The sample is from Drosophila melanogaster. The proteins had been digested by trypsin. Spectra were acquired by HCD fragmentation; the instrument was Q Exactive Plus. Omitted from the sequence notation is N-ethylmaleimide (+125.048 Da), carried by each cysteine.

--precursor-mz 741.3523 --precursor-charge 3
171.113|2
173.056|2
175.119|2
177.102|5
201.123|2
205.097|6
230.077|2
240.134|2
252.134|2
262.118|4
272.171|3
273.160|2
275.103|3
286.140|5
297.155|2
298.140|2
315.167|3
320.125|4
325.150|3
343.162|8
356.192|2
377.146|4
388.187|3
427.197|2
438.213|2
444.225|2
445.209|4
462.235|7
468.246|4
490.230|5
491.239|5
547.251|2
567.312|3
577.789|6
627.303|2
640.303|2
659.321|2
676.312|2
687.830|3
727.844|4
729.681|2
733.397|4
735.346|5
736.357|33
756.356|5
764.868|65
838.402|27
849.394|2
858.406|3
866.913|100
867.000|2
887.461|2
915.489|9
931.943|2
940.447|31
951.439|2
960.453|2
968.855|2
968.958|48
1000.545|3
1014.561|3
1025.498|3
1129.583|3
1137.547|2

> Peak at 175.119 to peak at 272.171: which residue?
It works out to 97.052, which fits proline (P) (residue mass 97.053).

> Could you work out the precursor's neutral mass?
2221.035 Da; that is (m/z − 1.00728) times 3.

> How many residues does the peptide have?
A total of 21 residues.

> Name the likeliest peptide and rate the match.
GDLGFGFGPGYGYGYGQTRPR, probability 99%

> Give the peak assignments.
internal LG (171.113), b2 (173.056), y1 (175.119), internal GF-28 (177.102), internal GF (205.097), internal GFG (262.118), y2 (272.171), b3 (286.140), a4 (315.167), b4-18 (325.150), b4 (343.162), a5 (462.235), b5 (490.230), b6 (547.251), y10^2 (577.789), y11^2 (659.321), b7-18 (676.312), y12^2 (687.830), y13-17^2 (727.844), p-18^3 (735.346), y13^2 (736.357), y14-17^2 (756.356), y14^2 (764.868), y15^2 (838.402), y16-17^2 (858.406), y16^2 (866.913), y17-17^2 (931.943), y17^2 (940.447), y18-17^2 (960.453), y18^2 (968.958), y19^2 (1025.498), y10-17 (1137.547)

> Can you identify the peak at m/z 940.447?
The signal at m/z 940.447 corresponds to y17^2, namely the last 17 residues (FGFGPGYGYGYGQTRPR), charge 2+.

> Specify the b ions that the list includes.
b2, b3, b4, b5 and b6.

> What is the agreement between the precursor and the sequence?
The error is +0.4 ppm, given a calculated m/z of 741.3520.